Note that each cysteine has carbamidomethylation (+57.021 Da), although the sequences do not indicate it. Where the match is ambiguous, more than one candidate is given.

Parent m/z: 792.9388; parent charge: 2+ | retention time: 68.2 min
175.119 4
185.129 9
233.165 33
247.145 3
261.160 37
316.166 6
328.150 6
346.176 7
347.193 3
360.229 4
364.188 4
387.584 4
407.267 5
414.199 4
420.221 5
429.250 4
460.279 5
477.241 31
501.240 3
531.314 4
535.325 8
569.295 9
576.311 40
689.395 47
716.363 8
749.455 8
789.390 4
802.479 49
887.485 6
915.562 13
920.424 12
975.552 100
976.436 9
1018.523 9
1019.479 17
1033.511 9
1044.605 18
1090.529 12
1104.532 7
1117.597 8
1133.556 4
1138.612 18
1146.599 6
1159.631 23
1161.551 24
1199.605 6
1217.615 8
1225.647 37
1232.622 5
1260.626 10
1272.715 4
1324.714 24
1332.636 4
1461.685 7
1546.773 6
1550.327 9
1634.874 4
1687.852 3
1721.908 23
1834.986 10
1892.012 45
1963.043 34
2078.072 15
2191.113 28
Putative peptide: IFVSYPETIQFLK
Assignment confidence: 0.99
PTMs: none
Elemental formula: C78H117N15O20
Bonds covered: 7 of 12
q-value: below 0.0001
Labelled peaks:
* 233.17 = a2
* 261.16 = b2
* 328.15 = internal PET
* 360.23 = b3
* 407.27 = y3
* 429.25 = b4-18
* 535.33 = y4
* 569.30 = internal PETIQ
* 716.36 = internal PETIQF
* 749.46 = y6
* 975.55 = y8
* 1138.61 = y9
* 1225.65 = y10
* 1324.71 = y11

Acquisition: Recorded for this sample: organism: Treponema phagedenis; material: cell pellet. Enzyme: trypsin. Which instrument? Q Exactive.